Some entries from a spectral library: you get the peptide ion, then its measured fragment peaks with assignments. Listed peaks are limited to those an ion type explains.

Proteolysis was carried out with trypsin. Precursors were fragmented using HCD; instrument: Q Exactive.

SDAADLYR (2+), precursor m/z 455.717
112.09 | 17% "R-NH3 immonium"
136.08 | 100% "Y immonium"
158.09 | 13% "y_1-NH3"
175.07 | 18% "a_2"
175.12 | 68% "y_1"
203.07 | 37% "b_2"
274.10 | 12% "b_3"
319.17 | 16% "y_5++"
451.27 | 30% "y_3"
566.29 | 24% "y_4"
637.33 | 23% "y_5"
708.37 | 29% "y_6"
Reliability: 99%